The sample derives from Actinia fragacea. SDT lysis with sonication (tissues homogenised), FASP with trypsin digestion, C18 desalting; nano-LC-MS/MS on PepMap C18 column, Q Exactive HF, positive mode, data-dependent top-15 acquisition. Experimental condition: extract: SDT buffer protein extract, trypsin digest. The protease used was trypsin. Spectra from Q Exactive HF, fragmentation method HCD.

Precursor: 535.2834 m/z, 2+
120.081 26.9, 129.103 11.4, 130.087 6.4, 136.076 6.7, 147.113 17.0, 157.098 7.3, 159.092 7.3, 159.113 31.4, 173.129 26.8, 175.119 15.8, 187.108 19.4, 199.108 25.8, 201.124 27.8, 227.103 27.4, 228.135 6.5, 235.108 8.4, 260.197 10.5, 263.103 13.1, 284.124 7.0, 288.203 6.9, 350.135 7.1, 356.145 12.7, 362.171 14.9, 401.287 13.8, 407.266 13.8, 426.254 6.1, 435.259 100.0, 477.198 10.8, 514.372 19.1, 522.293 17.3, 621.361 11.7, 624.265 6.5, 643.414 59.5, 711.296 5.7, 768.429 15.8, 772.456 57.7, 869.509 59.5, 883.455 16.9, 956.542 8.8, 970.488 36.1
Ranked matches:
#1 VSDFVDFIK (confident, 99%)
Molecular formula: C51H76N10O15; Calculated monoisotopic mass: 1068.5492 Da; Intensity explained: 34%; Bond coverage: 8 of 8; Protein match: Protein disulfide-isomerase (LOC116299976, A0A6P8I7L6)
Marked peaks: 970.488 [y8] | 159.113 [a2] | 120.081 [immonium F] | 187.108 [b2] | 522.293 [y4] | 147.113 [y1] | 883.455 [y7] | 768.429 [y6] | 362.171 [DFV internal] | 407.266 [y3] | 621.361 [y5] | 129.103 [y1-H2O] | 477.198 [DFVD internal] | 260.197 [y2] | 350.135 [SDF internal] | 284.124 [b3-H2O] | 130.087 [y1-NH3]